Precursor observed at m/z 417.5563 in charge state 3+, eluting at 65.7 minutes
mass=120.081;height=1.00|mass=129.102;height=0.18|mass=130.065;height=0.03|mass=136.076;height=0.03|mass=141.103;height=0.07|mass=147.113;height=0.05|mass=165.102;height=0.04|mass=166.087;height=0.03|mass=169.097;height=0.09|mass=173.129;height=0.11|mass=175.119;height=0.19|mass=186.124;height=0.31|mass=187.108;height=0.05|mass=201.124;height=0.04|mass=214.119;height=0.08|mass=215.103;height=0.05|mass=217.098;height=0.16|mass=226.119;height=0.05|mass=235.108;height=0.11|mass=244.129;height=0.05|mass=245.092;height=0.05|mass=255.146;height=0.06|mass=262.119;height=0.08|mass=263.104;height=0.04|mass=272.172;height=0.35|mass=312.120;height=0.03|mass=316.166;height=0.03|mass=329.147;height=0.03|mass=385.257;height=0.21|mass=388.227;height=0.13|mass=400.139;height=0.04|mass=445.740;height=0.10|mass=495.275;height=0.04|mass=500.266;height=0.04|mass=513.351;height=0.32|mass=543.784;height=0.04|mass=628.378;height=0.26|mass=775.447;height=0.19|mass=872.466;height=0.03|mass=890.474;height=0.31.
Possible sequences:
1. FNVDFDKLPR (0.99)
Modifications: none
Elemental formula: C58H87N15O16
Cleavages seen: 8 of 9
Taxon: Homo sapiens
Order not fixed by the main ion series: F1-N2
Fragment assignments: Imm-F = 120.08, y1 = 175.12, internal-NV-CO = 186.12, internal-VD-CO = 187.11, internal-NV = 214.12, internal-VD = 215.10, internal-DF-CO = 235.11, internal-DK = 244.13, b2-NH3 = 245.09, y2-NH3 = 255.15, b2 = 262.12, internal-DF = 263.10, y2 = 272.17, internal-NVD = 329.15, y3 = 385.26, y6++ = 388.23, y7++ = 445.74, y8++ = 495.28, y4 = 513.35, y9-NH3++ = 543.78, y5 = 628.38, y6 = 775.45, y7-H2O = 872.47, y7 = 890.47

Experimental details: The sample material stems from Homo sapiens. Recorded for this sample: clinical group: histologically normal; time: fetal; material: liver; extract: basic reversed-phase peptide fractionation; method: basic reversed-phase fractionation, LTQ Orbitrap Elite; fraction: 21. The peptide ions were fragmented by HCD.